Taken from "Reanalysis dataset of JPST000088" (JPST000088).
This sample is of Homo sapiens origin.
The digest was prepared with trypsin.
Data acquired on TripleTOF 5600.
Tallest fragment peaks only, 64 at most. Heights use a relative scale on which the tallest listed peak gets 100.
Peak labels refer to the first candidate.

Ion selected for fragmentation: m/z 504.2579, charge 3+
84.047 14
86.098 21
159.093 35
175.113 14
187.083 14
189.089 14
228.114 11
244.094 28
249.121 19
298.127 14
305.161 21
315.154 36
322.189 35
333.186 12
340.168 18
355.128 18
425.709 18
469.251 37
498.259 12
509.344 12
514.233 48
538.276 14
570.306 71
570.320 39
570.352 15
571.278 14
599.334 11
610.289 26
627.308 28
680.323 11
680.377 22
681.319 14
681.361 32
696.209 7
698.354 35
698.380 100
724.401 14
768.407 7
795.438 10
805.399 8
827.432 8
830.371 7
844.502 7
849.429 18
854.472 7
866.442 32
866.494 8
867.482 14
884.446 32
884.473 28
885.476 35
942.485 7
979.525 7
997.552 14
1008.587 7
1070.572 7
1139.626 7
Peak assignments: [(322.19, "y2"), (469.25, "y3"), (570.31, "y4"), (698.35, "y5"), (884.45, "y6"), (514.23, "b5"), (627.31, "b6"), (305.16, "y2-NH3"), (866.44, "y6-H2O"), (979.53, "y7-H2O"), (610.29, "b6-NH3"), (498.26, "precursor-H2O^3"), (86.10, "imm. L/I"), (159.09, "imm. W")]
Likeliest peptide: AAQNEIWQTFFR [confident]
Mods: none | Calculated monoisotopic mass: 1509.7365 Da | Intensity explained: 38% | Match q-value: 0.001 | From protein: V-type proton ATPase 116 kDa subunit a 3 (TCIRG1, Q13488) | Residues: 431-442 | Precursor neutral mass: 1509.752 Da | Residues whose order the peaks leave open: A1-E5, F11-R12